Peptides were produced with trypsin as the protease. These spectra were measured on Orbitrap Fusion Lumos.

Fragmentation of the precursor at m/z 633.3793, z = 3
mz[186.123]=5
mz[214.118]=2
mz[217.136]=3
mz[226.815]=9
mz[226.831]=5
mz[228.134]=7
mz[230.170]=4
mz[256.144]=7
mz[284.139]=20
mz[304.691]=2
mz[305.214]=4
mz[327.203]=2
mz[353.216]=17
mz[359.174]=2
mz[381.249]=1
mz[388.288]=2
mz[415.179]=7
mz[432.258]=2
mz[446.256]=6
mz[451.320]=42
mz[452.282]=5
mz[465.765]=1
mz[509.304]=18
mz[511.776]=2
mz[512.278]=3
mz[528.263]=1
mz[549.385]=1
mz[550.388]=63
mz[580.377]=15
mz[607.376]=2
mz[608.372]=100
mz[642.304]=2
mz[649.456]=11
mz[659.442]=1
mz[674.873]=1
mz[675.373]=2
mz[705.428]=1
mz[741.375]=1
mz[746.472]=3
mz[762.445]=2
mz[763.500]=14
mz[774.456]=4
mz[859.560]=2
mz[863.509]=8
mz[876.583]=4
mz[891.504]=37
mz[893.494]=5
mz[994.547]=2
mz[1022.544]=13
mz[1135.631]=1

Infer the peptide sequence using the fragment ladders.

Precursor m/z 633.3793, charge 3+, neutral mass 1897.116 Da.

The y series goes from the C-terminus, and its starting value is water plus a proton (19.018):
y1 451.320: +432.302 = K(+304.21)
y2 550.388: +99.068 = V
y3 649.456: +99.068 = V
y4 763.500: +114.044 = N
y5 876.583: +113.083 = L/I
Subtracting the last y ion from MH+: 1021.54 = a gap, not read here

b ladder from the N-terminus, baseline proton = 1.007:
b1 452.282: +451.275 = F with the terminal +304.21
b2 509.304: +57.022 = G
b3 608.372: +99.068 = V
b4 705.428: +97.056 = P
b5 891.504: +186.076 = W
b6 1022.544: +131.040 = M
b7 1135.631: +113.087 = L/I

With a calculated mass of 1897.114 Da, (tmtpro)-FGVPWMINVVK(tmtpro) is the matched peptide. The steps do not tell L from I, so the letters chosen there are not shown by the ladders.

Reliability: near certain
Explained peaks: y1+ (451.320), y2+ (550.388), y3+ (649.456), y4+ (763.500), y5+ (876.583), b1+ (452.282), b2+ (509.304), b3+ (608.372), b4+ (705.428), b5+ (891.504), b6+ (1022.544), b7+ (1135.631), y4-NH3+ (746.472), y5-NH3+ (859.560), a3+ (580.377), a5+ (863.509), a6+ (994.547), internal NV-CO (186.123), internal NV (214.118), internal IN (228.134), internal PW-CO (256.144), internal PW (284.139), internal INV (327.203), internal MIN (359.174), internal PWM (415.179), internal PWMI (528.263), internal PWMIN (642.304), internal PWMINV (741.375), cleaved tag (305.214)